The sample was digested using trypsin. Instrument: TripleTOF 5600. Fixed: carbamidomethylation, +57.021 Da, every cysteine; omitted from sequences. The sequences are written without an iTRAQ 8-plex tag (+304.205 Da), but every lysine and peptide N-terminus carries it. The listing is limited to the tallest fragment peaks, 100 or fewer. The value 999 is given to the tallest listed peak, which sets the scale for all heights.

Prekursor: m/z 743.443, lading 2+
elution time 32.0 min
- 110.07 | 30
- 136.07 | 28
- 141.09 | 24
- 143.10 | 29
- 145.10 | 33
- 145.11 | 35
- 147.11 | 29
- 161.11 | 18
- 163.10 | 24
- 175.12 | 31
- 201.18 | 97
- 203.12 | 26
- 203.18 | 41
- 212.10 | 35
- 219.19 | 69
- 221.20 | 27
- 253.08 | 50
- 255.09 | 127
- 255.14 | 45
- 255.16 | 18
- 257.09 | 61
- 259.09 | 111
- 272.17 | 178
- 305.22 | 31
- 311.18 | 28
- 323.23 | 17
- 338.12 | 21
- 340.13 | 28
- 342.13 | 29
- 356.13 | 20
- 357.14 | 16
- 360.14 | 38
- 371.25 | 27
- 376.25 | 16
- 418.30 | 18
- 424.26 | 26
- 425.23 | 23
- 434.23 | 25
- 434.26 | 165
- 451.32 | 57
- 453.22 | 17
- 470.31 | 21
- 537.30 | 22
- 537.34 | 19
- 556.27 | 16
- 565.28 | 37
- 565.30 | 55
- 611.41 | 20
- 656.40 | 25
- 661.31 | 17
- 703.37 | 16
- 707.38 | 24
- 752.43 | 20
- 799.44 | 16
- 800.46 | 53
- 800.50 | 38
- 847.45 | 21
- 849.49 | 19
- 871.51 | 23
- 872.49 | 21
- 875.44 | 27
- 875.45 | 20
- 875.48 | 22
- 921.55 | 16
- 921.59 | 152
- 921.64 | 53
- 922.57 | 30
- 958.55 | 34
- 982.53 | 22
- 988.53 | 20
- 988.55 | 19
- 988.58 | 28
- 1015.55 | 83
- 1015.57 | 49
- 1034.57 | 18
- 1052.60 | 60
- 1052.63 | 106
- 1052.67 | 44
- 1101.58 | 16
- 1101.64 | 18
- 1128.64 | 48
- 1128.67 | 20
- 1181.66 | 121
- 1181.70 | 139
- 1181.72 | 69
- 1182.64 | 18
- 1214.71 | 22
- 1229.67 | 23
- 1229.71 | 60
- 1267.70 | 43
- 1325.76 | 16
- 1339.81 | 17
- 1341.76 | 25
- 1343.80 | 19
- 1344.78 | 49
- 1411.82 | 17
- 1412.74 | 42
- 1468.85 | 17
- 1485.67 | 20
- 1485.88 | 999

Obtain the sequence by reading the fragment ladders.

A precursor at m/z 743.443 with charge 2+ means a neutral mass of 1484.871 Da.

The y-ion series, read from the C-terminus, with a start of 19.018 (water plus a proton):
y1 175.12: +156.10 = R
y2 272.17: +97.05 = P
y ion 921.59: +649.42 = a gap, not read here
y ion 1052.63: +131.04 = M
What remains between the final y ion and the whole peptide (MH+)? 433.25 = E with the terminal +304.21

b series, reading in from the N-terminus, initial value a proton (1.007):
b1 434.26: +433.25 = E with the terminal +304.21
b2 565.30: +131.04 = M
b ion 875.45: +310.15 = a gap consistent with F + Y
b ion 988.55: +113.10 = L/I
b ion 1101.64: +113.09 = L/I
b ion 1214.71: +113.07 = L/I
Gap from the last b ion to MH+ - H2O: 253.16 = a gap consistent with P + R

These singly charged ions give only part of the sequence: EM[gap 310.15]LLLPR. Leu and Ile weigh the same, so both are written L.

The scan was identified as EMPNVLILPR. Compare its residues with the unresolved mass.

Gap 310.15 -> PNV (310.164)
Calculated mass 1484.869 Da; observed 1484.871 Da.

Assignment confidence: near certain, 99%
What each peak is: {"175.12": "y(1)", "255.14": "y(2)-NH3", "272.17": "y(2)", "434.26": "b(1)", "537.30": "a(2)", "565.30": "b(2)", "875.45": "b(5)", "921.59": "y(8)", "988.55": "b(6)", "1052.63": "y(9)", "1101.64": "b(7)", "1214.71": "b(8)", "1485.88": "prec"}